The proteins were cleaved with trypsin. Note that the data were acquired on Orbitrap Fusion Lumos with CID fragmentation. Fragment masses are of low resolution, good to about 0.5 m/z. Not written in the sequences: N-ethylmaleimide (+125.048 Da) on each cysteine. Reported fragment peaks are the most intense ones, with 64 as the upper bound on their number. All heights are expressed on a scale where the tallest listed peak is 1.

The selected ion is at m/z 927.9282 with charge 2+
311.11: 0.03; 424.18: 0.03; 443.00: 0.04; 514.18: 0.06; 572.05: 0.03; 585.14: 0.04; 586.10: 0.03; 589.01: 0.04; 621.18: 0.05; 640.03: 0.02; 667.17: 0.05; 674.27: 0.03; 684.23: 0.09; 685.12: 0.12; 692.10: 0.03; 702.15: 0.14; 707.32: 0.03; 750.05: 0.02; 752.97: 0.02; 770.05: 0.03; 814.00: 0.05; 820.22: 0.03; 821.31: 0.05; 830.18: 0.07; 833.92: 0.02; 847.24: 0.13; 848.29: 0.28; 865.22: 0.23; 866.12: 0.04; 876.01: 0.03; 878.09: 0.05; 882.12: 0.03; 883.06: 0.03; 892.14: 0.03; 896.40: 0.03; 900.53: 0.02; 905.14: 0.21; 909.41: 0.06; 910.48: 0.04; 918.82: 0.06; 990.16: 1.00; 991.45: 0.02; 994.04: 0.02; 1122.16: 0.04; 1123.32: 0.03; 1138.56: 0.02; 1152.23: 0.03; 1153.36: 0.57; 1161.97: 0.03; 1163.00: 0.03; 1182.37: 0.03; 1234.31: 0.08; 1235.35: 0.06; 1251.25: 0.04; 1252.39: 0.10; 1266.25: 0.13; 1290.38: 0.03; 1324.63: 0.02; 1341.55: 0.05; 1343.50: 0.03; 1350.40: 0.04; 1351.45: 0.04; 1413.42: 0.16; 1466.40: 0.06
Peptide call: NLTLFLYPDDSDDNGR, probability 0.90
Formula: C80H119N21O30
Mass error: -0.7 ppm
Explained intensity: 62%
Bonds covered: 4 of 15
Measured neutral mass: 1853.842 Da
Residues whose order the peaks leave open: N1-L4, P8-R16
Fragment assignments:
- y9, 990.16
- y10, 1153.36
- y11, 1266.25
- y12, 1413.42
- b5, 589.01
- b6, 702.15
- b7, 865.22
- y4-H2O, 443.00
- y8-NH3, 876.01
- b3-H2O, 311.11
- b4-H2O, 424.18
- b5-NH3, 572.05
- b6-H2O, 684.23
- b6-NH3, 685.12
- b7-H2O, 847.24
- b7-NH3, 848.29
- a6, 674.27
- precursor-H2O^2, 918.82
- b7+i, 866.12